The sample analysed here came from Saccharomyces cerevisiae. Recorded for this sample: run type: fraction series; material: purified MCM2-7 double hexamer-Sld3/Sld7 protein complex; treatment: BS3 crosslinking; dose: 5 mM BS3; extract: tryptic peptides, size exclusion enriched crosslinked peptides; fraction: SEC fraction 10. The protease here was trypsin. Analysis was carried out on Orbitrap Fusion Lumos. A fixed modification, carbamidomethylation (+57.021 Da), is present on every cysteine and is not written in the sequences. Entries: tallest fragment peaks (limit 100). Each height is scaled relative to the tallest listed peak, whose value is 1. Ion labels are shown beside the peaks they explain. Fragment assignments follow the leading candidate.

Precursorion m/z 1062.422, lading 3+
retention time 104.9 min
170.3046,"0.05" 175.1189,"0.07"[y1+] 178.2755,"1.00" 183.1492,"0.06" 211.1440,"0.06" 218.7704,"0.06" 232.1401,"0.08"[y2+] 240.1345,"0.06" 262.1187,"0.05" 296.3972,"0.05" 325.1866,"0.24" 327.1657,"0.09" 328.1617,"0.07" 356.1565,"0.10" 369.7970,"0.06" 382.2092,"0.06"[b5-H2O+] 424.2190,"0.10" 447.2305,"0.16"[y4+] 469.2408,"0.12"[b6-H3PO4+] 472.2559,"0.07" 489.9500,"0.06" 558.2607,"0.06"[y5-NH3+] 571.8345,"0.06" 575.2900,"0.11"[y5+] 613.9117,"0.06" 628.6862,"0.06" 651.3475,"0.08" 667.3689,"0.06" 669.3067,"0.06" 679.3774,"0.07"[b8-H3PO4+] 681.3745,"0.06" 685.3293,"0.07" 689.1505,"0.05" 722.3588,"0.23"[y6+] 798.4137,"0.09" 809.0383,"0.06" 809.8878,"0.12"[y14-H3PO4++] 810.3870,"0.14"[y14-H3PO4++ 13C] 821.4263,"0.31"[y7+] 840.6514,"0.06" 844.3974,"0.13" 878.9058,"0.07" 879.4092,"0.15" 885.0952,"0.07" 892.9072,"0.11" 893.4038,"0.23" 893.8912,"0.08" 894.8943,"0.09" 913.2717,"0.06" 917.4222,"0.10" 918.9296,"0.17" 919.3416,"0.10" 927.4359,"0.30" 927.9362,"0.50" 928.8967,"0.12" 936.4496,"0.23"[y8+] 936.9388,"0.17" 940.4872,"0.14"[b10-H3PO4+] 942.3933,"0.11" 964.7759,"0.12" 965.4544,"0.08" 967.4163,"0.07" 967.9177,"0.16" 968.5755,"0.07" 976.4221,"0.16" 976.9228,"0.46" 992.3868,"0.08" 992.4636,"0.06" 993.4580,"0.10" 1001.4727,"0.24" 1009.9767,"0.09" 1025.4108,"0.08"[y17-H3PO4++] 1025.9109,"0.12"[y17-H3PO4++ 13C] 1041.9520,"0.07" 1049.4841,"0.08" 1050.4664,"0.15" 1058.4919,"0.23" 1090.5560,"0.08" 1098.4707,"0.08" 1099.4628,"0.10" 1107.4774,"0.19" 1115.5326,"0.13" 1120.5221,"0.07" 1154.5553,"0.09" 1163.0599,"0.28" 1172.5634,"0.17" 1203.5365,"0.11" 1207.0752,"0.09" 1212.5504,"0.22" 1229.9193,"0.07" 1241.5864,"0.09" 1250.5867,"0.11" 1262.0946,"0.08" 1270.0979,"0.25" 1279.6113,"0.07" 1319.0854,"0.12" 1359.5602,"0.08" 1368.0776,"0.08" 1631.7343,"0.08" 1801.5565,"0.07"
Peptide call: AAIGSS[Phospho]PLNFPS[Phospho]S[Phospho]S[Phospho]QRQNSDVFQSQGR (very low); or AAIGSS[Phospho]PLNFPS[Phospho]S[Phospho]SQRQNS[Phospho]DVFQSQGR (very low); or AAIGS[Phospho]SPLNFPS[Phospho]S[Phospho]S[Phospho]QRQNSDVFQSQGR (very low); or AAIGS[Phospho]SPLNFPS[Phospho]S[Phospho]SQRQNS[Phospho]DVFQSQGR (very low)
Localization is not certain.